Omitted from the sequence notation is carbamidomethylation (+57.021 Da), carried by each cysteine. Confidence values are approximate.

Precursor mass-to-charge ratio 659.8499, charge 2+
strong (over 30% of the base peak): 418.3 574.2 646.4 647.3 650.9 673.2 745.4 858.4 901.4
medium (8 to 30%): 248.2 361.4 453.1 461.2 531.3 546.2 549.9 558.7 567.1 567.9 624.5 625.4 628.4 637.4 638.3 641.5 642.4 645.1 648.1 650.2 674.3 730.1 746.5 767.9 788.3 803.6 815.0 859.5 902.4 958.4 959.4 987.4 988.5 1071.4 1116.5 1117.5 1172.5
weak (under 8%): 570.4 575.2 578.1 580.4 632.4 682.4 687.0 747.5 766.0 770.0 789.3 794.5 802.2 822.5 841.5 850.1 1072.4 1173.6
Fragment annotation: y2 +TK 248.2 | y4 +GL 418.3 | y5 +L 531.3 | y6 +D 646.4 | y7 +V 745.4 | y8 +L 858.4 | y9 +E 987.4 | y10 +E 1116.5 | y10++ 558.7 | y11++ +M 624.5 | b4 461.2 | b5 +L 574.2 | b6 +V 673.2 | b7 +D 788.3 | b8 +L 901.4 | b9 +G 958.4 | b10 +L 1071.4 | b11 +T 1172.5 | y8-NH3 841.5 | a5 546.2 | precursor-H2O++ 650.9 | b5 M+1 575.2 | y6 M+1 647.3 | b6 M+1 674.3 | y7 M+1 746.5 | b7 M+1 789.3 | y8 M+1 859.5 | b8 M+1 902.4 | b9 M+1 959.4 | y9 M+1 988.5 | b10 M+1 1072.4 | y10 M+1 1117.5 | b11 M+1 1173.6
Candidate sequences:
* AMEELVDLGLTK (confidence 99%)
Mods: none; Theoretical neutral mass: 1317.6850 Da; Share of listed intensity explained: 74%; Cleavages seen: 11 of 11; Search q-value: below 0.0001; Measured neutral mass: 1317.685 Da; Order taken from the database: none

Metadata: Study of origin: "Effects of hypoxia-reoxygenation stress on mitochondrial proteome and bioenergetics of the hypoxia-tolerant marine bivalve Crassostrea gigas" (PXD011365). The sample was prepared from Magallana gigas. The proteins underwent trypsin digestion. The fragment scans are low resolution (about ±0.5 m/z).